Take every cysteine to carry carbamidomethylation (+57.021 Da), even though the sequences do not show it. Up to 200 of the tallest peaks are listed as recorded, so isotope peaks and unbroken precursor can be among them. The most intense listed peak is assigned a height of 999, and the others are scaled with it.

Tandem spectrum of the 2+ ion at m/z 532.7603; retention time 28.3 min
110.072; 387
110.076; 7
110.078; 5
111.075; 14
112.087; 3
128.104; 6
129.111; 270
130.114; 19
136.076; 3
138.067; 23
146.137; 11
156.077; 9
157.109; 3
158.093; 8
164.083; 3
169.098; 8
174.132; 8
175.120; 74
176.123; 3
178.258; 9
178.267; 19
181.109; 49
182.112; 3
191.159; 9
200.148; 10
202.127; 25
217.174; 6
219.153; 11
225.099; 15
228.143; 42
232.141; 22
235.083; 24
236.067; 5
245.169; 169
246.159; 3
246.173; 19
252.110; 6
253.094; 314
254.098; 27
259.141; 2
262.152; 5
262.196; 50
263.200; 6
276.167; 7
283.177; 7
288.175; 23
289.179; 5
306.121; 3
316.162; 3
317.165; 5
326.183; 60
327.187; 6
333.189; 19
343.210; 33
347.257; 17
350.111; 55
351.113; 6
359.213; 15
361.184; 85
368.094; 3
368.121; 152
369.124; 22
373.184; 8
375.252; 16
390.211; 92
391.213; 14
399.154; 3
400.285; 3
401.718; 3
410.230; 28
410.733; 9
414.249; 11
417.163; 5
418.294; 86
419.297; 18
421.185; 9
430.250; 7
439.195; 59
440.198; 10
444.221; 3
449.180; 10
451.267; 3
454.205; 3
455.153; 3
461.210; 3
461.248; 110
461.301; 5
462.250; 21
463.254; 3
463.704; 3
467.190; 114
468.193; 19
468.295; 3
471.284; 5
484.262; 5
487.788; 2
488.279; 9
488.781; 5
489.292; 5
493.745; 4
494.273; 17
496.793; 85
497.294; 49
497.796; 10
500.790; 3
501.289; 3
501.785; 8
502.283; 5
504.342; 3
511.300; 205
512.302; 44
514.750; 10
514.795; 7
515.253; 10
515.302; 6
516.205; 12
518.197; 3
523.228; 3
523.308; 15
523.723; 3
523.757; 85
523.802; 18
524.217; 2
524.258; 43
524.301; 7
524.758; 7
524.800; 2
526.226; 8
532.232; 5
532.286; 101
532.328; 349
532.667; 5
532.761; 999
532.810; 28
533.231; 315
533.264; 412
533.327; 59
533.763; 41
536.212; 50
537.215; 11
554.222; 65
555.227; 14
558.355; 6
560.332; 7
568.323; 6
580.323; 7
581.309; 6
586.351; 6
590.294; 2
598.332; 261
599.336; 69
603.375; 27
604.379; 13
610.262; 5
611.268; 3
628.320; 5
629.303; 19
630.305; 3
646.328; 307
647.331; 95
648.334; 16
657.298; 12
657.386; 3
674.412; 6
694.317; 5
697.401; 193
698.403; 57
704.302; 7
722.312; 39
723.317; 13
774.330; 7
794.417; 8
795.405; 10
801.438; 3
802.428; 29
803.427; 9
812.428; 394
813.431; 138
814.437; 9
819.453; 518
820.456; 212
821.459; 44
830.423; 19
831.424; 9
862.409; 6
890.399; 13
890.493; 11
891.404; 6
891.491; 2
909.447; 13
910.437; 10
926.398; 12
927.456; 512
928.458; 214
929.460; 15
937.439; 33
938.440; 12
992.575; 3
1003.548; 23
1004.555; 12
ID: HDDVSPAPAR (prob. 99%)
Modifications: none | Elemental formula: C44H69N15O16 | Calculated monoisotopic mass: 1063.5047 Da | Precursor mass error: +1.3 ppm | Bond coverage: 9 of 9 | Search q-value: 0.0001 | Protein match: Transport secretion system IV, VirB4 protein (virB4a, Q2K2D4)
Fragment matches:
- 110.072: imm. H
- 111.075: imm. H M+1
- 112.087: imm. R-NH3
- 157.109: y1-H2O
- 158.093: y1-NH3
- 169.098: int. PA
- 175.120: y1
- 176.123: y1 M+1
- 225.099: a2
- 235.083: b2-H2O
- 246.159: y2
- 253.094: b2
- 254.098: b2 M+1
- 326.183: y3-NH3
- 327.187: y3-NH3 M+1
- 343.210: y3
- 350.111: b3-H2O
- 351.113: b3-H2O M+1
- 368.121: b3
- 369.124: b3 M+1
- 414.249: y4
- 417.163: int. DDVS
- 439.195: a4
- 440.198: a4 M+1
- 449.180: b4-H2O
- 467.190: b4
- 468.193: b4 M+1
- 494.273: y5-NH3
- 511.300: y5
- 512.302: y5 M+1
- 523.757: prec-H2O++
- 524.258: prec-H2O++ M+1
- 524.758: prec-H2O++ M+2
- 526.226: a5
- 532.761: prec++
- 533.264: prec++ M+1
- 533.763: prec++ M+2
- 536.212: b5-H2O
- 537.215: b5-H2O M+1
- 554.222: b5
- 555.227: b5 M+1
- 580.323: y6-H2O
- 581.309: y6-NH3
- 598.332: y6
- 599.336: y6 M+1
- 694.317: a7
- 697.401: y7
- 698.403: y7 M+1
- 704.302: b7-H2O
- 722.312: b7
- 723.317: b7 M+1
- 794.417: y8-H2O
- 795.405: y8-NH3
- 812.428: y8
- 813.431: y8 M+1
- 814.437: y8 M+2
- 862.409: a9
- 890.399: b9
- 891.404: b9 M+1
- 909.447: y9-H2O
- 910.437: y9-NH3
- 927.456: y9
- 928.458: y9 M+1
- 929.460: y9 M+2

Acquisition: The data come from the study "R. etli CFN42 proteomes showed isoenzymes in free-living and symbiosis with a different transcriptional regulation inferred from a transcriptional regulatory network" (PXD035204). Sample origin: Rhizobium etli CFN 42. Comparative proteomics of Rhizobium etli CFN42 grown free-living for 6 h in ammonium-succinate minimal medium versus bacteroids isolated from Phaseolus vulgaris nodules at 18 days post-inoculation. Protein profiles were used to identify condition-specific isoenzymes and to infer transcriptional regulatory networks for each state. The sample: strain: CFN42; material: free-living cells; setting: free-living culture; time: 6 h growth; medium: minimal medium with ammonium chloride and succinate. Protease: trypsin. Measured on LTQ (HCD).